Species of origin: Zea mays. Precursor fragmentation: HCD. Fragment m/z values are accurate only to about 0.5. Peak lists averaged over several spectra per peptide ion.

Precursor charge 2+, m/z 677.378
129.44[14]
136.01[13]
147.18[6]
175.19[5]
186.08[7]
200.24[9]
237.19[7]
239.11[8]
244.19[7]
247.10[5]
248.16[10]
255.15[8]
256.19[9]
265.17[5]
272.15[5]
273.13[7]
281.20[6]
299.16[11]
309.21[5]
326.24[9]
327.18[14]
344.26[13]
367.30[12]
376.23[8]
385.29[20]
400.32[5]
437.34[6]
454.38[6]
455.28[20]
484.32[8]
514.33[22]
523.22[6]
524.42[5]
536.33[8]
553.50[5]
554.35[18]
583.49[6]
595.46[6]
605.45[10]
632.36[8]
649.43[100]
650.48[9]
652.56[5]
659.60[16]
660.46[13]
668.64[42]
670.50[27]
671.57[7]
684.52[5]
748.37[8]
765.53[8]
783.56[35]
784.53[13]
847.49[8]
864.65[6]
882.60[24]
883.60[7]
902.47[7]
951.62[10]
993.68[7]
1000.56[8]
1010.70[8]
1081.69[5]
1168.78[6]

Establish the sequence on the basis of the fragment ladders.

The precursor ion (m/z 677.378, charge 2+) has a neutral mass of 1352.741 Da.

y ladder (C-terminus first), start = water + proton (19.018):
y1 147.18: +128.16 = K/Q
y2 248.16: +100.98 = T
y3 385.29: +137.13 = H
y4 484.32: +99.03 = V
y5 583.49: +99.17 = V
y6 670.50: +87.01 = S
y7 783.56: +113.06 = L/I
y8 882.60: +99.04 = V
y9 1010.70: +128.10 = K/Q
y10 1081.69: +70.99 = A
y11 1168.78: +87.09 = S
From the last y ion up to MH+: 184.97 = a mass that would fit A + N, or G + K/Q

The b ladder begins at 1.007 (a proton) and is read from the N-terminus:
b2 186.08: +185.07 = a mass that would fit A + N, or G + K/Q
b3 273.13: +87.05 = S
b4 344.26: +71.13 = A
b? 684.52: +340.26 = a gap of unknown composition

Result: [185.07 Da]SA(K/Q)VLSVVHT(K/Q), incomplete where a mass is shown. Read L as L or I.

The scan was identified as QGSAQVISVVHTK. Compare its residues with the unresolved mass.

QG weighs 185.080, for the gap of 185.07.
Total: 1352.741 Da calculated, 1352.741 Da from the precursor.

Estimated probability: 99%
Peaks accounted for:
147.18,y1
248.16,y2
385.29,y3
484.32,y4
583.49,y5
670.50,y6
783.56,y7
882.60,y8
1010.70,y9
1081.69,y10
1168.78,y11
186.08,b2
273.13,b3
344.26,b4
684.52,b7
367.30,y3-H2O
652.56,y6-H2O
765.53,y7-H2O
864.65,y8-H2O
993.68,y9-NH3
255.15,b3-H2O
256.19,b3-NH3
326.24,b4-H2O
327.18,b4-NH3
454.38,b5-H2O
455.28,b5-NH3
554.35,b6-NH3
951.62,b10-H2O
668.64,p-H2O 2+
671.57,y6 iso1
784.53,y7 iso1
883.60,y8 iso1